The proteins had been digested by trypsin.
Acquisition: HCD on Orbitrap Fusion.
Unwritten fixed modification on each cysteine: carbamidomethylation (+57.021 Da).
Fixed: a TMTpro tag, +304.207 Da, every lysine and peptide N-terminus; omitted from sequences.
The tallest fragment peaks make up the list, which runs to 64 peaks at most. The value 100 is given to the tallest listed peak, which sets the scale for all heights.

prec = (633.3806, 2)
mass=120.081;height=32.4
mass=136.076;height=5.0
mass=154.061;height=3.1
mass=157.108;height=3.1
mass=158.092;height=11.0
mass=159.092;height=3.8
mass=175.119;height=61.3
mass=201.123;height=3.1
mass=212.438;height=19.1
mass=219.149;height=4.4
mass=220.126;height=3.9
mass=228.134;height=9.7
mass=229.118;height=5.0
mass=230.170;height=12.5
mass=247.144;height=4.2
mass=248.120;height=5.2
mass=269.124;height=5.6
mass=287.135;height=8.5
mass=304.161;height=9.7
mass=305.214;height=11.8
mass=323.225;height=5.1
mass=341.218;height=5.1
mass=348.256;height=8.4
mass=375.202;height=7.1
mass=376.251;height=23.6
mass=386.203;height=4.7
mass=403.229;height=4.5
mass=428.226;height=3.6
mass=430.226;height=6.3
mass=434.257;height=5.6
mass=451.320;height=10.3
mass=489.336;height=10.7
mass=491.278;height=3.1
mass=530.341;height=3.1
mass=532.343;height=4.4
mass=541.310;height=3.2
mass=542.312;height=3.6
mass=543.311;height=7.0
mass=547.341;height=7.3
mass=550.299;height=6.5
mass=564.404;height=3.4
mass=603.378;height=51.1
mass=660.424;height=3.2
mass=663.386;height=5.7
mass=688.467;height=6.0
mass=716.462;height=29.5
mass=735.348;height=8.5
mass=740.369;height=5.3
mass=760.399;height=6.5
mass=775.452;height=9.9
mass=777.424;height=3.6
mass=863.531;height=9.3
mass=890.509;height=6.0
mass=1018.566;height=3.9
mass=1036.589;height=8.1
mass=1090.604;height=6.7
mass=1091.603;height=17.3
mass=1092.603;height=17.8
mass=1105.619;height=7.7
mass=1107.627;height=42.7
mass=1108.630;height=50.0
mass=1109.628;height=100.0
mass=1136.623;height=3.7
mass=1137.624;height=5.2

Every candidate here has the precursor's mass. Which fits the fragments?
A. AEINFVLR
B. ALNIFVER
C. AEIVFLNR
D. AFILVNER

B

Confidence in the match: 99%
Fragment ions: immonium F (120.081), y1-18 (157.108), y1-17 (158.092), y1 (175.119), y2-17 (287.135), y2 (304.161), tag ion (305.214), internal LNI (341.218), a1 (348.256), internal NIF (375.202), b1 (376.251), y3-17 (386.203), y3 (403.229), b2 (489.336), y4 (550.299), b3 (603.378), y5 (663.386), a4 (688.467), b4 (716.462), y6-17 (760.399), y6 (777.424), b5 (863.531), y7 (890.509)